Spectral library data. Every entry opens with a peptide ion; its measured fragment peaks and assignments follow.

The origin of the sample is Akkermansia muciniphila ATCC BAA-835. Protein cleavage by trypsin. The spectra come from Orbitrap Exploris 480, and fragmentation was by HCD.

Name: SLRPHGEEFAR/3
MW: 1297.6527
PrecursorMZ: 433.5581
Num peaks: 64
101.071 6
110.071 100 immonium H
129.102 31
130.086 11
136.076 13
147.112 11
173.129 14 a2
175.119 5 y1
181.108 14
207.113 7
209.103 36
214.155 6
234.147 5
237.135 9
266.126 6
282.174 26
296.171 11 b5++
299.142 14
307.660 5
324.683 5 b6++
340.869 11
343.192 12
354.154 11
355.199 5
363.224 5
372.166 9
375.208 5
389.200 8 b7++
393.225 8 y3
411.722 12
417.212 5
425.720 17
427.554 7 precursor-H2O+++
429.739 13
429.990 5
448.915 9
453.727 5 b8++
489.745 12
496.284 9
508.962 9
510.802 35
514.297 8
520.288 7
522.267 13 y4
529.624 12
532.639 12
535.625 17
541.265 6 y9-NH3++
549.775 13 y9++
560.337 6
617.360 13
617.854 5
624.378 6
625.368 14
627.385 5
642.396 36
651.314 8 y5
681.400 14
685.381 5
708.330 20 y6
713.373 8
737.435 6
755.469 20
883.536 24
Posterior probability: 99%